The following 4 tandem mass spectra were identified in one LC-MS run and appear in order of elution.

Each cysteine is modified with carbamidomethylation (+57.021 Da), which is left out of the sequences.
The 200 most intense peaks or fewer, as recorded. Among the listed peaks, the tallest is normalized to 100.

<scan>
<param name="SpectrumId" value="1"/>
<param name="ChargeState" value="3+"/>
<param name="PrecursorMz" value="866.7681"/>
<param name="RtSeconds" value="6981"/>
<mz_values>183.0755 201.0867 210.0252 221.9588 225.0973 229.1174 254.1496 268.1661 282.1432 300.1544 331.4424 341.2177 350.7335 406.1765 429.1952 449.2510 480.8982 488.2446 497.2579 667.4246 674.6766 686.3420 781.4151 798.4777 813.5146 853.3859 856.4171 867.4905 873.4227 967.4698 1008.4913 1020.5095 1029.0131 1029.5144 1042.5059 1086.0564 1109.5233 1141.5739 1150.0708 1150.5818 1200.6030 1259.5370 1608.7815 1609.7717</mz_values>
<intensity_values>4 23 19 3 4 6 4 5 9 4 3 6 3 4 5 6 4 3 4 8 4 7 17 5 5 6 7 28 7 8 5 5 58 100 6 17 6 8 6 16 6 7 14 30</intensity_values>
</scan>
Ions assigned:
y3: 341.2177
y6: 667.4246
y7: 798.4777
y13: 1608.7815
y14++: 873.4227
y17++: 1029.0131
y19++: 1150.0708
b2: 201.0867
b3: 300.1544
b4: 429.1952
y17-NH3++: 1020.5095
y19-NH3++: 1141.5739
b2-H2O: 183.0755
b3-H2O: 282.1432
internal-PLTH: 449.2510
y17++ isotope: 1029.5144
Matches:
1. EAVELPLTHPEYYEEMGIRPPK (confidence 90%)
Mods: none
Elemental formula: C118H180N28O36S
Precursor error: -0.4 ppm
Organism: Caenorhabditis elegans

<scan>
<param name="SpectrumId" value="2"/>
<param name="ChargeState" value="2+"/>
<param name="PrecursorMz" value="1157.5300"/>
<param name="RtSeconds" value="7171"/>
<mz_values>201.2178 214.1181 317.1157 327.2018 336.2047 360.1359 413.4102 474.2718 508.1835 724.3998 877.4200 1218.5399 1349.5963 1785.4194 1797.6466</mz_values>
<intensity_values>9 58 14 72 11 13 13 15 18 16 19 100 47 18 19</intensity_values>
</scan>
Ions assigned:
y7: 877.4200
y10: 1218.5399
y11: 1349.5963
b2: 214.1181
b3: 327.2018
internal-NIVF: 474.2718
Matches:
1. VNIVFNYDMPEDSDSYLHR (confidence 90%)
Mods: none
Elemental formula: C102H148N26O34S
Precursor error: +3.6 ppm
Organism: Caenorhabditis elegans

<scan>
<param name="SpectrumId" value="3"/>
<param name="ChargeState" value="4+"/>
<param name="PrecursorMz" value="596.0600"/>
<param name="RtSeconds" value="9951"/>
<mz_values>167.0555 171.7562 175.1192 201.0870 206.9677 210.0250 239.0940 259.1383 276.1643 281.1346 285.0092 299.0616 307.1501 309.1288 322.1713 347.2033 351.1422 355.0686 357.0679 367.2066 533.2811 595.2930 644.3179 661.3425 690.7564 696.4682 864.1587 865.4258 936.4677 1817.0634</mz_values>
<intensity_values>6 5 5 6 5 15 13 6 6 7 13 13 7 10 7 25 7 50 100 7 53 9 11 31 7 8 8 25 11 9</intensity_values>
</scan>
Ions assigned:
y1: 175.1192
y2: 276.1643
y3: 347.2033
y4: 533.2811
y5: 661.3425
y7: 865.4258
y8: 936.4677
y2-NH3: 259.1383
y5-NH3: 644.3179
y5-H2O++: 322.1713
Matches:
1. GVQYLNEIKDSVVAGFQWATR (confidence 90%)
Mods: none
Elemental formula: C108H165N29O32
Precursor error: -2.8 ppm
Organism: Caenorhabditis elegans

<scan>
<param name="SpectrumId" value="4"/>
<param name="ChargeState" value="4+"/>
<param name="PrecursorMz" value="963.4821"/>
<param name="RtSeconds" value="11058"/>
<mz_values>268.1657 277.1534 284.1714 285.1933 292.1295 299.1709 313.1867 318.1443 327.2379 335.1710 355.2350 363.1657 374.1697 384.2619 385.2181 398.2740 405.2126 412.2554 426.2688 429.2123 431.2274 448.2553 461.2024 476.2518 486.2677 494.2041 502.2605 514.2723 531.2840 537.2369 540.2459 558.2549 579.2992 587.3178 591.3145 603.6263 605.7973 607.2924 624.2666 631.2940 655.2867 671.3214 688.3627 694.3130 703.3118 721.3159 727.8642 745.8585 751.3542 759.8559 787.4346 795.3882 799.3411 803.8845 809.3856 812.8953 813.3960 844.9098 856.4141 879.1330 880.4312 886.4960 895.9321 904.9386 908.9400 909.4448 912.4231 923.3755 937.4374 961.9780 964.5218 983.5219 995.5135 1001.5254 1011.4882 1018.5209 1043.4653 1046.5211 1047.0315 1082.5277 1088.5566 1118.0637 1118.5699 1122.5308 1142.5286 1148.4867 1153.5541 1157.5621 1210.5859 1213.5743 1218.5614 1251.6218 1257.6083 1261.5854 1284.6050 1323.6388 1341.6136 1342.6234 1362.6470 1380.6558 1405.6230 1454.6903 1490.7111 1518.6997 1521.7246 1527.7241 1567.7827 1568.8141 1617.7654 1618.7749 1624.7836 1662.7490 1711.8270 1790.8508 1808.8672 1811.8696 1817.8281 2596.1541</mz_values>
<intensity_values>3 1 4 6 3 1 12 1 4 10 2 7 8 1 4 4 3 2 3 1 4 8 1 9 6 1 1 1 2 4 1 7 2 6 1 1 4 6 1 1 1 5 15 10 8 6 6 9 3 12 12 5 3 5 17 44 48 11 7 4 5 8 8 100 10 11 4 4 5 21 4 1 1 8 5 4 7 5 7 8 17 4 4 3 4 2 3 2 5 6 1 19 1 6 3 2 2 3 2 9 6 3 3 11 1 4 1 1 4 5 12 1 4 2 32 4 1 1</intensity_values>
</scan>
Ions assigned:
y2: 284.1714
y3: 385.2181
y4: 486.2677
y5: 587.3178
y6: 688.3627
y7: 787.4346
y8: 886.4960
y9: 1001.5254
y10: 1088.5566
y11: 1251.6218
y12: 1380.6558
y13: 1527.7241
y14: 1624.7836
y14++: 812.8953
y15: 1711.8270
y15++: 856.4141
y16: 1808.8672
y16++: 904.9386
y16+++: 603.6263
y19++: 1046.5211
b4: 363.1657
b5: 476.2518
b6: 607.2924
b7: 694.3130
b11: 1148.4867
b12: 1261.5854
b12++: 631.2940
b14: 1405.6230
b14++: 703.3118
b15: 1518.6997
b15++: 759.8559
b16: 1617.7654
b16++: 809.3856
b17++: 844.9098
b18++: 880.4312
b19++: 908.9400
y9-H2O: 983.5219
y12-H2O: 1362.6470
y14-H2O++: 803.8845
y16-H2O: 1790.8508
y16-H2O++: 895.9321
a4: 335.1710
a5: 448.2553
a6: 579.2992
a15: 1490.7111
internal-YL: 277.1534
internal-GAY: 292.1295
internal-VAAG: 299.1709
internal-AAGL: 313.1867
internal-LVAA: 355.2350
internal-PFE: 374.1697
internal-GAYL: 405.2126
internal-PSPF: 429.2123
internal-SPFE: 461.2024
internal-PFEY: 537.2369
internal-PSPFE: 558.2549
internal-PFEYS: 624.2666
internal-PSPFEY: 721.3159
y14++ isotope: 813.3960
b19++ isotope: 909.4448
y19++ isotope: 1047.0315
b16 isotope: 1618.7749
Matches:
1. AGAYLMSDMAHISGLVAAGLIPSPFEYSDVVTTTTHK (confidence 99%)
Mods: none
Elemental formula: C172H268N42O54S2
Precursor error: +0.9 ppm
Organism: Caenorhabditis elegans

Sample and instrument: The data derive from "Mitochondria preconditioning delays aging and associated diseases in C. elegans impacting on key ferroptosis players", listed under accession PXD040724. The sample was sourced from Caenorhabditis elegans. About 4000 worms per sample lysed with a TissueLyser II, in-solution tryptic digestion, micro-SPE clean-up, LC-MS/MS on a Q Exactive. Sample conditions: material: whole worms; extract: tryptic digest of worm lysate. Digestion: trypsin. Recorded on Q Exactive.